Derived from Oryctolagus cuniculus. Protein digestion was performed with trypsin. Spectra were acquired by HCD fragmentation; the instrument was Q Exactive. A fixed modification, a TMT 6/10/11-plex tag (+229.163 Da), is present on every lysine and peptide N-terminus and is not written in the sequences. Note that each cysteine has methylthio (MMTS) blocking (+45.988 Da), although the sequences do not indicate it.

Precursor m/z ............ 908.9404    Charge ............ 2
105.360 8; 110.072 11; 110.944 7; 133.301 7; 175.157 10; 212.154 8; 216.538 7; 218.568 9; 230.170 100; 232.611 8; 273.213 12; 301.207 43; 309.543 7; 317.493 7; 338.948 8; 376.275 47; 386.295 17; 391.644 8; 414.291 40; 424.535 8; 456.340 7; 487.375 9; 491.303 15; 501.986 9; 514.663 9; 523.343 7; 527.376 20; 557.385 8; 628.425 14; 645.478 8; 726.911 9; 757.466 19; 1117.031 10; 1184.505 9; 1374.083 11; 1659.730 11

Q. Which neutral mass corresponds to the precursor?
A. That works out to 1815.866 Da: (m/z − 1.00728) × 2.

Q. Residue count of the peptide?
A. A total of 12 residues.

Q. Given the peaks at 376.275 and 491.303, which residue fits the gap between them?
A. Gap of 115.028 observed, consistent with residue mass 115.027 for aspartate (D).

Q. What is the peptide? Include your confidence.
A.
1. AILTECCEAADK [99%]

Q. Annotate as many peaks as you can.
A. 230.170 -> cleaved tag | 376.275 -> y1 | 301.207 -> b1 | 414.291 -> b2 | 527.376 -> b3 | 757.466 -> b5 | 386.295 -> a2 | 491.303 -> y2 | 628.425 -> b4 | 273.213 -> a1 | 1184.505 -> b8

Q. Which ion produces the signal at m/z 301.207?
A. Peak m/z 301.207 -> b1: the first residue (A), charge 1+.

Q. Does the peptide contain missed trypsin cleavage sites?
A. Missed cleavages: none.

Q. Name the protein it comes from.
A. Albumin (ALB, P49065), residues 187 to 198.

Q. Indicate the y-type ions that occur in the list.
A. y1 and y2.